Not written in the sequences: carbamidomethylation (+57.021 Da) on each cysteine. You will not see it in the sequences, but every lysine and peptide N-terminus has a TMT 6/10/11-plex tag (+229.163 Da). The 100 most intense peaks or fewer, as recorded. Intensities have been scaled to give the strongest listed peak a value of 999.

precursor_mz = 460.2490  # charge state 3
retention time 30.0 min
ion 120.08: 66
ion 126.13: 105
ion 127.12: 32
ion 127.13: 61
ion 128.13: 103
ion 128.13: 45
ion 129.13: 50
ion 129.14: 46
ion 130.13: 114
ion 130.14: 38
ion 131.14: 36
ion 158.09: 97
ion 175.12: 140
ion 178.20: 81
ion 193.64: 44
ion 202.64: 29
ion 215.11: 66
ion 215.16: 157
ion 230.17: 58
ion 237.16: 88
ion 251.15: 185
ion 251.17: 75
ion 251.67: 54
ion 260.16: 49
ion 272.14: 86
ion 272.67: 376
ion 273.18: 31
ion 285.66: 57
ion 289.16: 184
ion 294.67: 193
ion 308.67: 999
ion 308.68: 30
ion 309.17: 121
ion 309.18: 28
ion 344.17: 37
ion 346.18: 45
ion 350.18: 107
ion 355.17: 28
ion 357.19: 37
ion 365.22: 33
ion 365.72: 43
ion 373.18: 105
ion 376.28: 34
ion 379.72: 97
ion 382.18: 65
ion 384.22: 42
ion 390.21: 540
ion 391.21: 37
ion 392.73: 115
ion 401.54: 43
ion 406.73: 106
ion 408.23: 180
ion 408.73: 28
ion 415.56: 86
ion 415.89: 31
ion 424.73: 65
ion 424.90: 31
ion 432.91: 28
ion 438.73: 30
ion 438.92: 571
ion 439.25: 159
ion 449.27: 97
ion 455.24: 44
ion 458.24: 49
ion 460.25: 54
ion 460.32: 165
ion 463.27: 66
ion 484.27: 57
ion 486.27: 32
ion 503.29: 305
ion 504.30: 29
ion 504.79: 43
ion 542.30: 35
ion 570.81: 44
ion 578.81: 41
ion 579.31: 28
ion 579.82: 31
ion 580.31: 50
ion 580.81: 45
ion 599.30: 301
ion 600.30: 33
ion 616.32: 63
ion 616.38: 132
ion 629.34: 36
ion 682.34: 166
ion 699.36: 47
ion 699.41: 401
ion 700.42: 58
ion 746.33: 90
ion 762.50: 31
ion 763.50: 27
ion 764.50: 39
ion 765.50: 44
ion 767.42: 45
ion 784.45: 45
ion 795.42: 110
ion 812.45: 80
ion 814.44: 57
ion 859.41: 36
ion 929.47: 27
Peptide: RDDM[+15.9949]LITGGR, high, 99%
Formula: C53[13C]4H100N17[15N]O19S
Backbone bonds with an ion: 8 of 9
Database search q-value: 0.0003
Measured neutral mass: 1377.725 Da
Order taken from the database: none
Interpreted peaks:
m/z 175.12: y1
m/z 289.16: y3
m/z 390.21: y4
m/z 503.29: y5
m/z 616.38: y6
m/z 193.64: b1²⁺
m/z 251.15: b2²⁺
m/z 616.32: b3
m/z 308.67: b3²⁺
m/z 382.18: b4²⁺
m/z 438.73: b5²⁺
m/z 158.09: y1-NH3
m/z 215.11: y2-NH3
m/z 272.14: y3-NH3
m/z 373.18: y4-NH3
m/z 486.27: y5-NH3
m/z 699.41: y7-CH4SO
m/z 814.44: y8-CH4SO
m/z 929.47: y9-CH4SO
m/z 484.27: b2-NH3
m/z 599.30: b3-NH3
m/z 699.36: b4-CH4SO
m/z 746.33: b4-NH3
m/z 812.45: b5-CH4SO
m/z 859.41: b5-NH3
m/z 438.92: p-CH4SO³⁺
m/z 460.25: p³⁺
m/z 230.17: whole tag
m/z 126.13: tag reporter
m/z 127.12: tag reporter
m/z 127.13: tag reporter
m/z 128.13: tag reporter
m/z 128.13: tag reporter
m/z 129.13: tag reporter
m/z 129.14: tag reporter
m/z 130.13: tag reporter
m/z 130.14: tag reporter
m/z 131.14: tag reporter
m/z 309.17: b3²⁺ 13C
m/z 391.21: y4 13C
m/z 439.25: p-CH4SO³⁺ 13C
m/z 504.30: y5 13C
m/z 600.30: b3-NH3 13C
m/z 700.42: y7-CH4SO 13C

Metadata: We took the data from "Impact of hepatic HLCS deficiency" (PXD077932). The sample originates from Mus musculus. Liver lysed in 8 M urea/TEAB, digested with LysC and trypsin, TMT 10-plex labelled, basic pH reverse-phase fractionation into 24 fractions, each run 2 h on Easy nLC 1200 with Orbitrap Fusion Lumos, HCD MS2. Sample details: run type: fraction series; material: liver; genotype: Hlcs floxed; time: 24 h fasted; tmt mix: eGFP-injected control and iCre-injected Hlcs liver knockout; fraction: 9. For digestion, trypsin was used. Peptides were fragmented with HCD and the spectra were recorded on Orbitrap Fusion Lumos.